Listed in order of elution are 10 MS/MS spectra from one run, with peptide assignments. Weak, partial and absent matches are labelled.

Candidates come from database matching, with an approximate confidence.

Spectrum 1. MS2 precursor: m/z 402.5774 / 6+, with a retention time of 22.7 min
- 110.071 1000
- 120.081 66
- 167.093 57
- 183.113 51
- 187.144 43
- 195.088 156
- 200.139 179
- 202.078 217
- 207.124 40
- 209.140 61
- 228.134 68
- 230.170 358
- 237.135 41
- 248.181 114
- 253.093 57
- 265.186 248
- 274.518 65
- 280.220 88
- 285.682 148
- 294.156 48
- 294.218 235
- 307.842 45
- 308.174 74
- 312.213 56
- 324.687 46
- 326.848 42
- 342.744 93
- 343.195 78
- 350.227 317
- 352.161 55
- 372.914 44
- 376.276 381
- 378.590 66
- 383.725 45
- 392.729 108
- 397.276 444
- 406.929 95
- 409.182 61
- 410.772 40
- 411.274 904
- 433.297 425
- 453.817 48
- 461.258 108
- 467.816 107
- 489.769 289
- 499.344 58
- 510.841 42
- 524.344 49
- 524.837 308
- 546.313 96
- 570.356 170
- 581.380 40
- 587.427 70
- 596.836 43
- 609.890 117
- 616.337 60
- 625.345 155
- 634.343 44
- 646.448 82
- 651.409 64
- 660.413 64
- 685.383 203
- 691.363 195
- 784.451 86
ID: (tmt)-K(tmt)PHLNIGTIGHVDHGK(tmt)
Match confidence: high
Other contenders: none close
Mods: a TMT 6/10/11-plex tag on the N-terminus, a TMT 6/10/11-plex tag on K1 and a TMT 6/10/11-plex tag on K16
Chemical formula: C100[13C]12H183N28[15N]3O27
Precursor mass error: -0.2 ppm
Neutral mass: 2409.421 Da
Order taken from the database: none
Fragment annotation: 376.28 y1, 433.30 y2, 570.36 y3, 285.68 y3 2+, 685.38 y4, 343.20 y4 2+, 784.45 y5, 392.73 y5 2+, 461.26 y6 2+, 307.84 y6 3+, 489.77 y7 2+, 326.85 y7 3+, 546.31 y8 2+, 596.84 y9 2+, 625.35 y10 2+, 587.43 b1, 294.22 b1 2+, 342.74 b2 2+, 411.27 b3 2+, 274.52 b3 3+, 467.82 b4 2+, 312.21 b4 3+, 524.84 b5 2+, 350.23 b5 3+, 581.38 b6 2+, 609.89 b7 2+, 406.93 b7 3+, 660.41 b8 2+, 383.73 y5-H2O 2+, 616.34 y10-H2O 2+, 651.41 b8-H2O 2+, 167.09 internal-GH-CO, 195.09 internal-GH, 200.14 internal-LN-CO, 209.14 internal-HV-CO, 228.13 internal-LN, 237.14 internal-HV, 253.09 internal-DH, 294.16 internal-GHV, 352.16 internal-HVD, 409.18 internal-GHVD, 110.07 imm. H, 230.17 whole tag

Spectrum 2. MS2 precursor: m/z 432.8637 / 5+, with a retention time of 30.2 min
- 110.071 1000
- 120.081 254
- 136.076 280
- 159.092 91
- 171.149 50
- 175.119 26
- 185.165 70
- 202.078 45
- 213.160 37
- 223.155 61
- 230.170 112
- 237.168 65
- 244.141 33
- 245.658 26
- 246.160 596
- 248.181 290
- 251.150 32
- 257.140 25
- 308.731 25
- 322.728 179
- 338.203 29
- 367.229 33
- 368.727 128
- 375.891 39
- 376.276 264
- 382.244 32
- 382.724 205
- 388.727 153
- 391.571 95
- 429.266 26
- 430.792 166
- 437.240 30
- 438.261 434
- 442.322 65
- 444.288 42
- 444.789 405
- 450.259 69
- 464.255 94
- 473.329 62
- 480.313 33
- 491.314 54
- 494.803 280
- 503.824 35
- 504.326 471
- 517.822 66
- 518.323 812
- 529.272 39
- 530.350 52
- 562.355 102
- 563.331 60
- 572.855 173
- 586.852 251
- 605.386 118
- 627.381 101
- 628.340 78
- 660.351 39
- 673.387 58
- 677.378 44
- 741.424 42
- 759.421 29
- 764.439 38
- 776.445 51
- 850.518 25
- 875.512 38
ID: (tmt)-GK(tmt)PFFHIVVADSRAR with an M+2 precursor
Match confidence: medium
Other contenders: none close
Neutral mass: 2159.282 Da (M+2 peak)
Fragment annotation: 175.12 y1, 322.73 b2 2+, 444.79 b4 2+, 518.32 b5 2+, 586.85 b6 2+, 391.57 b6 3+, 429.27 b7 3+, 185.17 internal-IV-CO, 213.16 internal-IV, 223.16 internal-HI-CO, 244.14 internal-SR, 251.15 internal-HI, 110.07 imm. H, 120.08 imm. F, 230.17 whole tag

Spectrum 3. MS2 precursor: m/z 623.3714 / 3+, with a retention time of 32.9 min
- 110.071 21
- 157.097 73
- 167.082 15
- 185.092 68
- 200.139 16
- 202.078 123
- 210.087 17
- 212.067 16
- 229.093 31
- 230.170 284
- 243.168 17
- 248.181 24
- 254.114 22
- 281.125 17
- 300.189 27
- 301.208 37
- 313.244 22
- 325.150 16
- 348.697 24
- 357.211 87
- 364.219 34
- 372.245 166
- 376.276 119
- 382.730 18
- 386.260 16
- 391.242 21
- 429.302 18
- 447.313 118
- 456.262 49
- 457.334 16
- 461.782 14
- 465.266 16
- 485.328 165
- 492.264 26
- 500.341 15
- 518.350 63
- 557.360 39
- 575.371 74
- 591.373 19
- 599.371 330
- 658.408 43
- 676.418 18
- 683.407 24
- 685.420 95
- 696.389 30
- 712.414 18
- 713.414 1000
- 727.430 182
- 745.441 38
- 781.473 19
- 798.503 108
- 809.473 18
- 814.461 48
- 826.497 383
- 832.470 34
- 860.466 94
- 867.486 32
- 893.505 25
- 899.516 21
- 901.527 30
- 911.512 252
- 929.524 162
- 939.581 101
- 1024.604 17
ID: (tmt)-AALNNIIPSS(-h2o)TGAAK(tmt)
Match confidence: low
Other contenders: (tmt)-AALNNIIPSST(-h2o)GAAK(tmt) - very low; (tmt)-AALNNIIPS(-h2o)STGAAK(tmt) - very low
These differ only in where the modification sits.
Neutral mass: 1867.092 Da
Fragment annotation (first sequence): 376.28 y1, 447.31 y2, 518.35 y3, 575.37 y4, 676.42 y5, 745.44 y6, 832.47 y7, 929.52 y8, 465.27 y8 2+, 301.21 b1, 372.25 b2, 485.33 b3, 599.37 b4, 713.41 b5, 826.50 b6, 939.58 b7, 429.30 y2-H2O, 500.34 y3-H2O, 557.36 y4-H2O, 658.41 y5-H2O, 727.43 y6-H2O, 364.22 y6-H2O 2+, 814.46 y7-H2O, 911.51 y8-H2O, 456.26 y8-H2O 2+, 1024.60 y9-H2O, 696.39 b5-NH3, 809.47 b6-NH3, 457.33 a3, 685.42 a5, 798.50 a6, 157.10 internal-PS-CO, 167.08 internal-PS-H2O, 185.09 internal-PS, 229.09 internal-NN, 254.11 internal-PSS(-h2o), 230.17 whole tag

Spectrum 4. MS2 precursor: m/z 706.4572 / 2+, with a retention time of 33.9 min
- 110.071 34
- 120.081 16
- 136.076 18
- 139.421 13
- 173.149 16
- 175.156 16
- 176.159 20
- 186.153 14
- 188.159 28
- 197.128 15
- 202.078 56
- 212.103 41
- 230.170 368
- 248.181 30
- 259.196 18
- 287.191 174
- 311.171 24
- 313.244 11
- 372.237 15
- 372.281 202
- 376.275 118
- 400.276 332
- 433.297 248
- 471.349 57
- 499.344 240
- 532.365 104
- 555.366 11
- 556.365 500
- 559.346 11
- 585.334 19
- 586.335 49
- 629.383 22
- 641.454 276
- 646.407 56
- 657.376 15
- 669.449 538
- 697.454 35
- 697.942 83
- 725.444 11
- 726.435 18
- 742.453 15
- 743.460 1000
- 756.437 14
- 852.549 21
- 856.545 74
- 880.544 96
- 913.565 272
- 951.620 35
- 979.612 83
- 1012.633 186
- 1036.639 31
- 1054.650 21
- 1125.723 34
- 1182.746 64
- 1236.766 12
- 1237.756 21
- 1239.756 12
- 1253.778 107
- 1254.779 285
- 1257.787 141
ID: (tmt)-GIVGLPNVGK(tmt)
Match confidence: high
Other contenders: none close
Mods: a TMT 6/10/11-plex tag on the N-terminus and a TMT 6/10/11-plex tag on K10
Chemical formula: C59[13C]8H116N14[15N]2O16
Precursor mass error: +2.4 ppm
Neutral mass: 1410.900 Da
Order taken from the database: none
Fragment annotation: 376.28 y1, 433.30 y2, 532.37 y3, 646.41 y4, 743.46 y5, 372.24 y5 2+, 856.55 y6, 913.57 y7, 1012.63 y8, 1125.72 y9, 287.19 b1, 400.28 b2, 499.34 b3, 556.37 b4, 669.45 b5, 880.54 b7, 979.61 b8, 1036.64 b9, 629.38 y4-NH3, 726.44 y5-NH3, 259.20 a1, 372.28 a2, 471.35 a3, 641.45 a5, 852.55 a7, 951.62 a8, 697.45 precursor-H2O 2+, 697.94 precursor-NH3 2+, 212.10 internal-PN, 311.17 internal-PNV, 230.17 whole tag

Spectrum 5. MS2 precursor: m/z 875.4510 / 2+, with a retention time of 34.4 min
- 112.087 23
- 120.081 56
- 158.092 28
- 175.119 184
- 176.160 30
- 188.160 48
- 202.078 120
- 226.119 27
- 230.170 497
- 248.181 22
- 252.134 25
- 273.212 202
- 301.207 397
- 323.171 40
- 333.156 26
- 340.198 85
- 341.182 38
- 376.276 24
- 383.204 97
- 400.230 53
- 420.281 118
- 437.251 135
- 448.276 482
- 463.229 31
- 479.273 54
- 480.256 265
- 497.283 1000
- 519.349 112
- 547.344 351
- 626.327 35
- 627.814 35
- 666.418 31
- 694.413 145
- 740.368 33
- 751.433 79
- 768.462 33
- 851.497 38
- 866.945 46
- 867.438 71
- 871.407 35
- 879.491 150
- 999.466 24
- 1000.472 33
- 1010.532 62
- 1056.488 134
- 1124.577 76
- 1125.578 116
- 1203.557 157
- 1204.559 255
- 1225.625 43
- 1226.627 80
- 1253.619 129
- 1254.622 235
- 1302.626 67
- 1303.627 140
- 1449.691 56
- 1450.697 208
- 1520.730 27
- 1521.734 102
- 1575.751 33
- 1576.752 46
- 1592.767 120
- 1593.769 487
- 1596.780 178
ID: (tmt)-AFVFGQMNEPPGAR
Match confidence: high
Other contenders: none close
Mods: a TMT 6/10/11-plex tag on the N-terminus
Chemical formula: C76[13C]4H121N20[15N]O21S
Precursor mass error: +0.2 ppm
Neutral mass: 1748.887 Da
Order taken from the database: P11-A13
Fragment annotation: 175.12 y1, 400.23 y4, 497.28 y5, 626.33 y6, 740.37 y7, 871.41 y8, 999.47 y9, 1056.49 y10, 1203.56 y11, 1302.63 y12, 1449.69 y13, 301.21 b1, 448.28 b2, 547.34 b3, 694.41 b4, 751.43 b5, 879.49 b6, 1010.53 b7, 1124.58 b8, 1253.62 b9, 158.09 y1-NH3, 383.20 y4-NH3, 480.26 y5-NH3, 273.21 a1, 420.28 a2, 519.35 a3, 666.42 a4, 851.50 a6, 1225.63 a9, 866.95 precursor-NH3 2+, 226.12 internal-PGA, 252.13 internal-PPG, 323.17 internal-PPGA, 333.16 internal-FGQ, 112.09 imm. R-NH3, 120.08 imm. F, 230.17 whole tag

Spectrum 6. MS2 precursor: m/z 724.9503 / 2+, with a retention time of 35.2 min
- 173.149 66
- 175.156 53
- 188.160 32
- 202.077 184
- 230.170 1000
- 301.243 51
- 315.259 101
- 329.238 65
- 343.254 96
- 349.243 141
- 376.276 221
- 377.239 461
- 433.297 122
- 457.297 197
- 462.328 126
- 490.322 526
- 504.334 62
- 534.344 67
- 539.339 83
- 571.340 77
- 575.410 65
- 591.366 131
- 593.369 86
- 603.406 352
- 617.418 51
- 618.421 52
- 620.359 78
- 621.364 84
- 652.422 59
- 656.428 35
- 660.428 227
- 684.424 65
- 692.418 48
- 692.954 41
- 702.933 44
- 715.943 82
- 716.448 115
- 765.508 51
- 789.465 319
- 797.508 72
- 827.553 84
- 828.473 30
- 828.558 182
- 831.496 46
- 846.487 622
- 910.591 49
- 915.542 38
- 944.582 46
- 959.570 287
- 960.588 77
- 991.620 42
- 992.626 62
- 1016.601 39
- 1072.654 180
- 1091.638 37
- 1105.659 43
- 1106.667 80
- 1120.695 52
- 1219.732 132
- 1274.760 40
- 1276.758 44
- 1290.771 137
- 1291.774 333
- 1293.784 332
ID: (tmt)-FLLGPTGTGK(tmt)
Match confidence: high
Other contenders: none close
Mods: a TMT 6/10/11-plex tag on the N-terminus and a TMT 6/10/11-plex tag on K10
Chemical formula: C62[13C]8H115N13[15N]2O17
Precursor mass error: +3.9 ppm
Neutral mass: 1447.886 Da
Order taken from the database: none
Fragment annotation: 376.28 y1, 433.30 y2, 534.34 y3, 591.37 y4, 692.42 y5, 789.47 y6, 846.49 y7, 959.57 y8, 1072.65 y9, 377.24 b1, 490.32 b2, 603.41 b3, 660.43 b4, 915.54 b7, 1016.60 b8, 828.47 y7-H2O, 349.24 a1, 462.33 a2, 575.41 a3, 715.94 precursor-H2O 2+, 230.17 whole tag, 716.45 precursor-H2O 2+ M+1

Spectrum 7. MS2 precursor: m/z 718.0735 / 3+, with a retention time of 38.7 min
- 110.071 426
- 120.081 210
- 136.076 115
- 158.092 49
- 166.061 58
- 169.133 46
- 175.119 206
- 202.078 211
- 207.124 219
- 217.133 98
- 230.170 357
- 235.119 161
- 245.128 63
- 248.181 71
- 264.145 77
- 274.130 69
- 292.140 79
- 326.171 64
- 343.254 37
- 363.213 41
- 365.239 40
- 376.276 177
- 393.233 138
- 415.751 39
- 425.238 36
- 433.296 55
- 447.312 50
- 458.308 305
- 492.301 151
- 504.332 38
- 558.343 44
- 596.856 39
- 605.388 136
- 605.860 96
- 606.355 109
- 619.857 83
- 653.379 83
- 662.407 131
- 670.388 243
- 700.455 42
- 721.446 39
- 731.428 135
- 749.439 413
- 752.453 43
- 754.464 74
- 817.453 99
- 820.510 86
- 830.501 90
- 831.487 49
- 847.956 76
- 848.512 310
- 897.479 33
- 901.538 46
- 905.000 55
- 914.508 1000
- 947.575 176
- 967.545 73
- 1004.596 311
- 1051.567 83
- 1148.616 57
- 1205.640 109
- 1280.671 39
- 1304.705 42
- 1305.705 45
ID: (tmt)-YVIGSVVGPHPFPDLVAR
Match confidence: high
Other contenders: none close
Mods: a TMT 6/10/11-plex tag on the N-terminus
Chemical formula: C99[13C]4H159N24[15N]O25
Precursor mass error: -2.6 ppm
Neutral mass: 2151.199 Da
Order taken from the database: P13-D14, L15-A17
Fragment annotation: 175.12 y1, 458.31 y4, 670.39 y6, 817.45 y7, 914.51 y8, 1051.57 y9, 1148.62 y10, 1205.64 y11, 1304.71 y12, 393.23 b1, 492.30 b2, 605.39 b3, 662.41 b4, 749.44 b5, 848.51 b6, 947.58 b7, 1004.60 b8, 619.86 b10 2+, 847.96 b14 2+, 158.09 y1-NH3, 897.48 y8-NH3, 731.43 b5-H2O, 830.50 b6-H2O, 365.24 a1, 721.45 a5, 820.51 a6, 207.12 internal-PH-CO, 217.13 internal-PF-CO, 235.12 internal-PH, 245.13 internal-PF, 292.14 internal-GPH, 326.17 internal-PDL, 425.24 internal-PDLV, 110.07 imm. H, 120.08 imm. F, 136.08 imm. Y, 230.17 whole tag, 1305.71 y12 M+1

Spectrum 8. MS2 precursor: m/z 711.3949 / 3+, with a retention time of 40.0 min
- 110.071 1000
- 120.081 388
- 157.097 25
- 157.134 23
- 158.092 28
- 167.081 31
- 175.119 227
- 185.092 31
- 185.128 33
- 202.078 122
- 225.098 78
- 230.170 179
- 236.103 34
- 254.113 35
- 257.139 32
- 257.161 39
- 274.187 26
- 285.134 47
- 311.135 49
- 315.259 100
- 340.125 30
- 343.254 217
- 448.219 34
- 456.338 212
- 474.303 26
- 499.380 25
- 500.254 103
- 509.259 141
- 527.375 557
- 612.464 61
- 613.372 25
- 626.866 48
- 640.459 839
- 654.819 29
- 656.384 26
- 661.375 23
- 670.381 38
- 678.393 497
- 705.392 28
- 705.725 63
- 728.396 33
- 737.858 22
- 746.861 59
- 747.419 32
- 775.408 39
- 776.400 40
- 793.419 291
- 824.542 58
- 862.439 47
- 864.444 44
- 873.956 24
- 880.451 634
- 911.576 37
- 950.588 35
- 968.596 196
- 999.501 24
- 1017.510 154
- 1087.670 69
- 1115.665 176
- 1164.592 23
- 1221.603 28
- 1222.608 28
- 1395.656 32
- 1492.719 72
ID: (tmt)-IIALPSSGFHSN(deam)GFSLVR
Match confidence: high
Other contenders: none close
Mods: a TMT 6/10/11-plex tag on the N-terminus and deamidation on N12
Chemical formula: C95[13C]4H155N24[15N]O27
Precursor mass error: -0.0 ppm
Neutral mass: 2131.163 Da
Order taken from the database: G13-F14, S15-L16
Fragment annotation: 175.12 y1, 274.19 y2, 474.30 y4, 678.39 y6, 793.42 y7, 880.45 y8, 1017.51 y9, 509.26 y9 2+, 1221.60 y11, 654.82 y12 2+, 1395.66 y13, 1492.72 y14, 746.86 y14 2+, 343.25 b1, 456.34 b2, 527.38 b3, 640.46 b4, 824.54 b6, 911.58 b7, 968.60 b8, 1115.67 b9, 626.87 b10 2+, 670.38 b11 2+, 158.09 y1-NH3, 257.16 y2-NH3, 775.41 y7-H2O, 776.40 y7-NH3, 862.44 y8-H2O, 999.50 y9-H2O, 500.25 y9-H2O 2+, 737.86 y14-H2O 2+, 950.59 b8-H2O, 864.44 b15-H2O 2+, 315.26 a1, 499.38 a3, 612.46 a4, 1087.67 a9, 705.39 precursor-H2O 3+, 705.73 precursor-NH3 3+, 157.10 internal-PS-CO, 157.13 internal-IA-CO, 167.08 internal-PS-H2O, 185.09 internal-PS, 185.13 internal-IA, 225.10 internal-HS, 257.14 internal-FH-CO, 285.13 internal-FH, 340.13 internal-HSN(deam), 110.07 imm. H, 120.08 imm. F, 230.17 whole tag, 1222.61 y11 M+1

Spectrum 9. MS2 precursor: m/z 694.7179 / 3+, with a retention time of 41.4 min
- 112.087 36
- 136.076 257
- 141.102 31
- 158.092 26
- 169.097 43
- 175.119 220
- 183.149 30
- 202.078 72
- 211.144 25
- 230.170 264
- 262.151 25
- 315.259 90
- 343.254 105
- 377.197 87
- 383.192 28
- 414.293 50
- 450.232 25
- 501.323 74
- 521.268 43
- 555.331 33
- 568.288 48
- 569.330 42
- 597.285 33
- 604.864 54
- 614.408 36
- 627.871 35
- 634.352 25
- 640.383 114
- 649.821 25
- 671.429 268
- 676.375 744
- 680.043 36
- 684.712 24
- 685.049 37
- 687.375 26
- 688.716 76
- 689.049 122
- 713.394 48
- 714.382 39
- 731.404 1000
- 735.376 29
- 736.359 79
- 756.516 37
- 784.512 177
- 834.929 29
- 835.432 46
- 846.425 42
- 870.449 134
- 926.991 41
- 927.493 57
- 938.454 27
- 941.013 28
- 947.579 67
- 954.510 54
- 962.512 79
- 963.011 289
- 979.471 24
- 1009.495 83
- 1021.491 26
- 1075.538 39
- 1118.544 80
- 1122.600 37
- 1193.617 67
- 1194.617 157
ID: (tmt)-IASLGIYPAVDPLASTSR with a sodium ion in place of a proton (+21.982 Da); the site is not settled
Match confidence: fairly high
Other contenders: none close
Neutral mass: 2081.132 Da
Fragment annotation: 175.12 y1, 262.15 y2, 450.23 y4, 521.27 y5, 634.35 y6, 731.40 y7, 568.29 y11 2+, 649.82 y12 2+, 834.93 y16 2+, 870.45 y17 2+, 343.25 b1, 414.29 b2, 501.32 b3, 614.41 b4, 671.43 b5, 784.51 b6, 947.58 b7, 158.09 y1-NH3, 713.39 y7-H2O, 714.38 y7-NH3, 1021.49 y10-NH3, 1118.54 y11-NH3, 315.26 a1, 756.52 a6, 688.72 precursor-H2O 3+, 689.05 precursor-NH3 3+, 141.10 internal-PA-CO, 169.10 internal-PA, 183.15 internal-PL-CO, 211.14 internal-PL, 112.09 imm. R-NH3, 136.08 imm. Y, 230.17 whole tag, 835.43 y16 2+ M+1

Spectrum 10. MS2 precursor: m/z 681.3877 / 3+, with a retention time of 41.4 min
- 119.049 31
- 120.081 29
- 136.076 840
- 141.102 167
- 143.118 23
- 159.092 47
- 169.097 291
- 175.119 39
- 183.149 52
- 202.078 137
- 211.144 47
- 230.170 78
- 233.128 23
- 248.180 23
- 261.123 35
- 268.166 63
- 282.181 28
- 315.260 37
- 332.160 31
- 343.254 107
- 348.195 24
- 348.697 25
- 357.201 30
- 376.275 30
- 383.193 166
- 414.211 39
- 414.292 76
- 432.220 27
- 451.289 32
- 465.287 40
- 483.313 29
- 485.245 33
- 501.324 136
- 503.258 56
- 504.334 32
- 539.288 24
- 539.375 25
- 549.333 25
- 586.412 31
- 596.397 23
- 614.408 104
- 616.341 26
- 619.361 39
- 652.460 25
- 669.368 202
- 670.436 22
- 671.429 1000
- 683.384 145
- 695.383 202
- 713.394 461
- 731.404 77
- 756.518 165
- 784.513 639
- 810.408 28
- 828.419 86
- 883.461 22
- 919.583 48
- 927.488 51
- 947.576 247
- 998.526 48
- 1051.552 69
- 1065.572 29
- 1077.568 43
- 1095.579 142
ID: (tmt)-IASLGIYPAVDPLAST(-h2o)SR
Match confidence: very low
Other contenders: (tmt)-IASLGIYPAVDPLAS(-h2o)TSR - very low; (tmt)-IASLGIYPAVDPLASTS(-h2o)R - very low
These differ only in where the modification sits.
Neutral mass: 2041.141 Da
Fragment annotation (first sequence): 175.12 y1, 432.22 y4, 503.26 y5, 616.34 y6, 713.39 y7, 357.20 y7 2+, 828.42 y8, 927.49 y9, 998.53 y10, 1095.58 y11, 343.25 b1, 414.29 b2, 501.32 b3, 614.41 b4, 671.43 b5, 784.51 b6, 947.58 b7, 414.21 y4-H2O, 485.25 y5-H2O, 695.38 y7-H2O, 348.20 y7-H2O 2+, 810.41 y8-H2O, 1077.57 y11-H2O, 539.29 y11-H2O 2+, 483.31 b3-H2O, 596.40 b4-H2O, 315.26 a1, 586.41 a4, 756.52 a6, 919.58 a7, 141.10 internal-PA-CO, 169.10 internal-PA, 183.15 internal-PL-CO, 211.14 internal-PL, 233.13 internal-YP-CO, 261.12 internal-YP, 268.17 internal-PAV, 282.18 internal-PLA, 332.16 internal-YPA, 383.19 internal-PAVD, 136.08 imm. Y, 230.17 whole tag

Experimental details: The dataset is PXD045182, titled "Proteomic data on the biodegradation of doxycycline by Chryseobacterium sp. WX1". The analysed material came from Chryseobacterium sp. P567. Conditions of this sample: strain: WX1; material: cells; time: 24 h; medium: doxycycline degradation medium. Proteolysis was carried out with trypsin. Acquisition details: instrument Orbitrap Exploris 480, fragmentation HCD.